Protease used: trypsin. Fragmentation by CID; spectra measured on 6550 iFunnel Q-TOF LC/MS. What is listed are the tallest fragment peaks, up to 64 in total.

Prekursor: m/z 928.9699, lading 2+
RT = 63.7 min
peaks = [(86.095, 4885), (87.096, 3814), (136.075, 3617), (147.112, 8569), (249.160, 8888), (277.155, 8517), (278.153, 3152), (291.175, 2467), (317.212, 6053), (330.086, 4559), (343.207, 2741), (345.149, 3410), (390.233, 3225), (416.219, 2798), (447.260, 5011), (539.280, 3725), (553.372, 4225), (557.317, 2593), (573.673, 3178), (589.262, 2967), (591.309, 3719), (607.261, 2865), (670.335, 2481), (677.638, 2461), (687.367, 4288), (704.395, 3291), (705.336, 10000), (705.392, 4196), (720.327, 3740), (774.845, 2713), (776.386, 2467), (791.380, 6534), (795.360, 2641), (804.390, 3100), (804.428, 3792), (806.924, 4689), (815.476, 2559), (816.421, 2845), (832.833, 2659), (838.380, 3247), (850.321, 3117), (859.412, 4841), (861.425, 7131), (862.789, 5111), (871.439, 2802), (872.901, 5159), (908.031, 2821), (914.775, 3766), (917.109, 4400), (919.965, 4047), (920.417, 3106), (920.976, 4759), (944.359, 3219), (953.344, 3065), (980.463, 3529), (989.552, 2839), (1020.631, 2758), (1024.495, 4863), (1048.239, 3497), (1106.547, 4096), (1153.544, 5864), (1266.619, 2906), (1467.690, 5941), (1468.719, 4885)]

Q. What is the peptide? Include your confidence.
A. LYISNLEYGVSNEDIK (prob. 0.99)

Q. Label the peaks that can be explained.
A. 147.11 (y1), 705.34 (y6), 861.43 (y8), 1024.50 (y9), 1153.54 (y10), 1266.62 (y11), 1467.69 (y13), 277.16 (b2), 390.23 (b3), 591.31 (b5), 704.40 (b6), 687.37 (b6-NH3), 816.42 (b7-NH3), 249.16 (a2), 919.97 (prec-H2O 2+), 86.10 (immonium L/I), 136.08 (immonium Y)

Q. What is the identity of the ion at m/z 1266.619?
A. The annotation at m/z 1266.619 is y11, which stands for the last 11 residues (LEYGVSNEDIK), charge 1+.